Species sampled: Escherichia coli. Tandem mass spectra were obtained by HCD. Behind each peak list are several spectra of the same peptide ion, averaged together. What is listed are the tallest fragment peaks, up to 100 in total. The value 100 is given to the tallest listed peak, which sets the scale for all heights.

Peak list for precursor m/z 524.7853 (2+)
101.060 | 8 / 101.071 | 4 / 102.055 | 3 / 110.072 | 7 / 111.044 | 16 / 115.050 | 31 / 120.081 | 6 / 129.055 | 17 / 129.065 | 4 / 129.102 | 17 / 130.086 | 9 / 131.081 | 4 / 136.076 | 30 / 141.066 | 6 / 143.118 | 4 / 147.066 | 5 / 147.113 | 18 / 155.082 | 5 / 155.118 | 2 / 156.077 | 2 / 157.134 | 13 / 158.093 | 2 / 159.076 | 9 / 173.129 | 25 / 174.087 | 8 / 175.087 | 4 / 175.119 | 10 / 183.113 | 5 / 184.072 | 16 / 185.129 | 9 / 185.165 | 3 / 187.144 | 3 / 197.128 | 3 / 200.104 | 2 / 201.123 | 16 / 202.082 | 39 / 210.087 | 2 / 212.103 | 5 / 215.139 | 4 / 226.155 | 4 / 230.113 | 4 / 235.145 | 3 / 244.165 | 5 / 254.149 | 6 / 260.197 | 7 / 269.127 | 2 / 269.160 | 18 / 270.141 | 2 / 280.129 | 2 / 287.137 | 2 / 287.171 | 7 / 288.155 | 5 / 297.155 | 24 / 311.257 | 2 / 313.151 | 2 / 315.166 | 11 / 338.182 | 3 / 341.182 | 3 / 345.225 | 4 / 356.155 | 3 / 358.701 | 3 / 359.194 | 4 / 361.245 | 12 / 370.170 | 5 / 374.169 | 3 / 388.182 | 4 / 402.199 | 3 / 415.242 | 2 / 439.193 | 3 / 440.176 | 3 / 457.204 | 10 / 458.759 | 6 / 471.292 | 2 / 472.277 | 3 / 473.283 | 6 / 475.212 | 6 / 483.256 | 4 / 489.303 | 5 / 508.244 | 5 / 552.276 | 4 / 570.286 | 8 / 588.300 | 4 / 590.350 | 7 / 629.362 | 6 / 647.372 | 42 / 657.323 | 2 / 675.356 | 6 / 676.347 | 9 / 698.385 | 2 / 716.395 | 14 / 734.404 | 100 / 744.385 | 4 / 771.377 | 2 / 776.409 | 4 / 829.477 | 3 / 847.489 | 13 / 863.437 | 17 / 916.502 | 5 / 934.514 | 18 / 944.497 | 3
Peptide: [Carbamyl]-ASLSGTQTIK (prob. 0.99)
Modifications: carbamylation on the N-terminus | Molecular formula: C43H77N13O17 | Share of listed intensity explained: 63% | Species: Escherichia coli | Order not shown by the fragments: none
Peak labels: 101.071 is imm(Q), 115.050 is b1, 129.102 is y1-H2O, 130.086 is y1-NH3, 131.081 is GT-CO internal, 141.066 is GT-H2O internal, 147.113 is y1, 159.076 is GT internal, 173.129 is SL-CO internal, 174.087 is a2, 183.113 is SL-H2O internal, 184.072 is b2-H2O, 187.144 is TI-CO internal, 197.128 is TI-H2O internal, 201.123 is SL internal, 202.082 is b2, 212.103 is TQ-H2O internal, 215.139 is TI internal, 230.113 is TQ internal, 260.197 is y2, 269.127 is GTQ-H2O internal, 270.141 is SLS-H2O internal, 287.137 is GTQ internal, 287.171 is a3, 288.155 is SLS internal, 297.155 is b3-H2O, 315.166 is b3, 358.701 is y7-H2O++, 359.194 is y7-NH3++, 361.245 is y3, 374.169 is SGTQ internal, 388.182 is GTQT internal, 402.199 is b4, 415.242 is y8-H2O++, 458.759 is y9-H2O++, 471.292 is y4-H2O, 472.277 is y4-NH3, 489.303 is y4, 590.350 is y5, 629.362 is y6-H2O, 647.372 is y6, 716.395 is y7-H2O, 734.404 is y7, 829.477 is y8-H2O, 847.489 is y8, 916.502 is y9-H2O, 934.514 is y9